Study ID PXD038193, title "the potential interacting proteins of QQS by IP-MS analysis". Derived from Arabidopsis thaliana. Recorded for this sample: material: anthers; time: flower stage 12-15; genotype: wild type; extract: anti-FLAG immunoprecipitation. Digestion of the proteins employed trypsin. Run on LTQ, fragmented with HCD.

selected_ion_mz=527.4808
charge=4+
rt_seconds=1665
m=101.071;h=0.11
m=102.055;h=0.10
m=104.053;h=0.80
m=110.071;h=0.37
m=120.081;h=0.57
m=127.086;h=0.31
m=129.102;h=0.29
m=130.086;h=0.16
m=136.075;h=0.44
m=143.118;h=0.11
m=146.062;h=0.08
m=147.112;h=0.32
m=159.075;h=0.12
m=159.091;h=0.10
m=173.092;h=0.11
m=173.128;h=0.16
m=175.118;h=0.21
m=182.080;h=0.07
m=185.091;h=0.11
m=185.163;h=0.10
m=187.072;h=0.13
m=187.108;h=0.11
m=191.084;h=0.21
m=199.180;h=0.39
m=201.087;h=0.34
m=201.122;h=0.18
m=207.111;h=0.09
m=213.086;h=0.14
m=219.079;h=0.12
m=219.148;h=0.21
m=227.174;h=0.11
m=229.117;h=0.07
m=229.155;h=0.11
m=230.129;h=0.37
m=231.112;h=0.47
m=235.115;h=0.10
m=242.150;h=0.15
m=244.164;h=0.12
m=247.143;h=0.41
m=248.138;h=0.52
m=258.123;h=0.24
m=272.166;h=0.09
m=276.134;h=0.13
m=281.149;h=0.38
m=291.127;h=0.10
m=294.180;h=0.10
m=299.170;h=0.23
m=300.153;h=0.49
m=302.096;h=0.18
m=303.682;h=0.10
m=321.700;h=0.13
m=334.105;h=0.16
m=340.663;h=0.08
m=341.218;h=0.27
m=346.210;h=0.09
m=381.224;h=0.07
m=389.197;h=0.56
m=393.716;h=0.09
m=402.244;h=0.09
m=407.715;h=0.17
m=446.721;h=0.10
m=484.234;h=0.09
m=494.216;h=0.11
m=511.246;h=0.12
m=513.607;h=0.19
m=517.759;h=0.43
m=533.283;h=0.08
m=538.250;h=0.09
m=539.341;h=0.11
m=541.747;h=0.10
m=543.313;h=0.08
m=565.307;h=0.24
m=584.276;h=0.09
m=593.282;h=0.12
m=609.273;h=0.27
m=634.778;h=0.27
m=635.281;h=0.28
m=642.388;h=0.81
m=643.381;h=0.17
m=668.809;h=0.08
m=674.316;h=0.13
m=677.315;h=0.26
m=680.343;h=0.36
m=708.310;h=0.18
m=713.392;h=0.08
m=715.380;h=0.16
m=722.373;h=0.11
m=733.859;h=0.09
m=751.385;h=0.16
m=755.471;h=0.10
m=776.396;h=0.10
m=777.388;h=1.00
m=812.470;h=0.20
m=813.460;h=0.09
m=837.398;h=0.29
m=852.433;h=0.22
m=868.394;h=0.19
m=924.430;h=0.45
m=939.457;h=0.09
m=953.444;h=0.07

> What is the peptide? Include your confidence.
DPHVC[+57.0215]VMGEDVGHYGGSYK (prob. 0.99)

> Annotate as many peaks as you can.
Imm-M (104.05), Imm-Y (136.08), Imm-H (110.07), y1 (147.11), y1-18 (129.10), y12^2+i (635.28), y12^2 (634.78), y8 (868.39), b6 (708.31), y1-17 (130.09), b2 (213.09), y6 (674.32), y5 (511.25), a2 (185.09), Imm-E (102.06), y10^2 (541.75), y9^2 (484.23)

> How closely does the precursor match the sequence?
Using the theoretical m/z of 527.4807, one obtains an error of +0.3 ppm.